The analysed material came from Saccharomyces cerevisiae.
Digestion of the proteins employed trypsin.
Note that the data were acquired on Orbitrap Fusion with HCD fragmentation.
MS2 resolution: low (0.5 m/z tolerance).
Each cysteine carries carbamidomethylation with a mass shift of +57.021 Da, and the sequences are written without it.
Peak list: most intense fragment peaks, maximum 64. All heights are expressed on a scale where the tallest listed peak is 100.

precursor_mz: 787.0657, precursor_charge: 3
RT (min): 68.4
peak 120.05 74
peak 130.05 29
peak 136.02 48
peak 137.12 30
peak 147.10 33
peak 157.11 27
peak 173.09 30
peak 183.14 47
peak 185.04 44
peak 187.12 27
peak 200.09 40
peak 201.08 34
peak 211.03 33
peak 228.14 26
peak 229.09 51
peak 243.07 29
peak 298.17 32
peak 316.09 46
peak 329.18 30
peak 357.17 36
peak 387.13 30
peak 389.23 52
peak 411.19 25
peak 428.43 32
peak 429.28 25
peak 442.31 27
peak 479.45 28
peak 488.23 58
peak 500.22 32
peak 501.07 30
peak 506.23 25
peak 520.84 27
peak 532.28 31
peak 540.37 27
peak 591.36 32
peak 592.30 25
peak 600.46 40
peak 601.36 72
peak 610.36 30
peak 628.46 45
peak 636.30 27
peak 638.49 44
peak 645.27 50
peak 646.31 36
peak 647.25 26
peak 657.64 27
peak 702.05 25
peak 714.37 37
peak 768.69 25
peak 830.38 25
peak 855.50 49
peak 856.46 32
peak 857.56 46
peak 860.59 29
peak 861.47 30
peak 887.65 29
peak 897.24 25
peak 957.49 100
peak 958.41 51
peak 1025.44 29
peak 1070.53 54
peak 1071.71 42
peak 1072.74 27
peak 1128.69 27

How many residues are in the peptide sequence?
Peptide length = 21 residues.

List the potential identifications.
{"IDSLAQNDCNSALDQLLVLEK": 0.99}

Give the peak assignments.
  957.49 y8
  601.36 y5
  488.23 y4
  1070.53 y9
  389.23 y3
  229.09 b2
  958.41 y8 M+1
  645.27 b12²⁺
  316.09 b3
  1071.71 y9 M+1
  714.37 y6
  211.03 b2-H2O
  147.10 y1
  500.22 b5
  130.05 y1-NH3
  479.45 y8²⁺
  636.30 b12-H2O²⁺
  411.19 b4-H2O
  702.05 b13²⁺

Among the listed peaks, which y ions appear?
y1, y3, y4, y5, y6, y8 and y9.

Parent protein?
26S proteasome regulatory subunit RPN5 (RPN5, Q12250), residues 24 to 44.